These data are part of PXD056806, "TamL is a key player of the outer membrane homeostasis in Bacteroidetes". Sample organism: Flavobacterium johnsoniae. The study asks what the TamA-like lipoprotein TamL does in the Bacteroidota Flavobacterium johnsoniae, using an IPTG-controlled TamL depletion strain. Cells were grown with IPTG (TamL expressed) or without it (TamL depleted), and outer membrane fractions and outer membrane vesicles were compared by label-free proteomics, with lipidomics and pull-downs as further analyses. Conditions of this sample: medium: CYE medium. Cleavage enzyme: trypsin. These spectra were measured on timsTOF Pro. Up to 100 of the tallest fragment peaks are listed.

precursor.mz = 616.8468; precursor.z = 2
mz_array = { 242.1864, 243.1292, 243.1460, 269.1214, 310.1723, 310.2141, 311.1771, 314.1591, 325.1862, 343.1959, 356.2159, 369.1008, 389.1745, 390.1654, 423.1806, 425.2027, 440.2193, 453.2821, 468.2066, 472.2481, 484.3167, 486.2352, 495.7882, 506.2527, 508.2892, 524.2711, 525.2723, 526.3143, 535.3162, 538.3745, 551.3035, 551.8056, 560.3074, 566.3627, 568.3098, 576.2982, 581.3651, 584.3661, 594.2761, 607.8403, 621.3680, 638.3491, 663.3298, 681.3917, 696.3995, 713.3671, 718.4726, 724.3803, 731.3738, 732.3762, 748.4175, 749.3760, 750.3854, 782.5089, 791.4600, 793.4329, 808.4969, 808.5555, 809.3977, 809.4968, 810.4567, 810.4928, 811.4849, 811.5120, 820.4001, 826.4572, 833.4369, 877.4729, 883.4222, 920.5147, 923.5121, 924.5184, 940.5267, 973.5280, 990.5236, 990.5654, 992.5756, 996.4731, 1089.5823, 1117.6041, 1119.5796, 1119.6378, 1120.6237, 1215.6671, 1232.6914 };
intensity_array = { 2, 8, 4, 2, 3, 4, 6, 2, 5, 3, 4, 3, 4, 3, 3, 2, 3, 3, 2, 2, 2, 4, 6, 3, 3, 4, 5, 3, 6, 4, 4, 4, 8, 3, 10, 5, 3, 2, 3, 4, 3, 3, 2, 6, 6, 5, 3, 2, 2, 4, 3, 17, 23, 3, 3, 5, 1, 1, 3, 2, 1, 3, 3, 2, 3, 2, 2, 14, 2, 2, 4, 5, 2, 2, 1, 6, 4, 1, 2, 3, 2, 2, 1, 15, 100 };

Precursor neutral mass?
With 1.00728 as the proton mass, (m/z − 1.00728) × 2 = 1231.679 Da.

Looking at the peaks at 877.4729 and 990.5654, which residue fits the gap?
The gap equals 113.0925 and corresponds to leucine or isoleucine (L/I), which has a residue mass of 113.0841.

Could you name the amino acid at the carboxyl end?
Tyrosine (Y).

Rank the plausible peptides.
IEIKPQVDKY
Confidence: 0.99
Not ruled out: none

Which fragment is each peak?
p+ at 1232.6914, y6+ at 749.3760, y7+ at 877.4729, internal-PQVDK at 568.3098, y9++ at 560.3074, b2+ at 243.1292, y8+ at 990.5654, y8++ at 495.7882, internal-PQV at 325.1862, b8+ at 923.5121, p-H2O++ at 607.8403, y9-H2O++ isotope at 551.8056, y4+ at 524.2711, y9-H2O++ at 551.3035, b3+ at 356.2159, b9++ at 526.3143, b5+ at 581.3651, internal-VDK at 343.1959, internal-KPQV at 453.2821, y4-H2O+ at 506.2527, y2+ at 310.1723, b7-NH3+ at 791.4600, b4+ at 484.3167, y6-H2O+ at 731.3738, y3+ at 425.2027, y8-NH3+ at 973.5280, b7+ at 808.4969

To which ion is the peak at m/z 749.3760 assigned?
What appears at m/z 749.3760 is y6+, namely the last 6 residues (PQVDKY), charge 1+.